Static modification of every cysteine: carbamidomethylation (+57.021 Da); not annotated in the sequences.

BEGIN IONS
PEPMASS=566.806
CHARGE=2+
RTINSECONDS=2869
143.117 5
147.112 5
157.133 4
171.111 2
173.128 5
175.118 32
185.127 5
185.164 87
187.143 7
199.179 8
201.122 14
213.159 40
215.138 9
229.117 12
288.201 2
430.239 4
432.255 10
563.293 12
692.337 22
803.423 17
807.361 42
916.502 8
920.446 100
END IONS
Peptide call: VILDEMGSLR 0.99
PTMs: none
Molecular formula: C48H85N13O16S
Calculated mass: 1131.5958 Da
Intensity explained: 83%
Bond coverage: 7 of 9
Peak annotations: y1 +R = 175.118 | y2 +L = 288.201 | y4 +GS = 432.255 | y5 +M = 563.293 | y6 +E = 692.337 | y7 +D = 807.361 | y8 +L = 920.446 | b2 +VI = 213.159 | a2 = 185.164 | internal-SL-CO = 173.128 | internal-SL = 201.122 | internal-LD = 229.117

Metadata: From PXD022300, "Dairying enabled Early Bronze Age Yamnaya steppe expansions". The sample: organism: Homo sapiens; material: dental calculus (ancient). Enzyme: trypsin. Mass spectrometer: Q Exactive HF.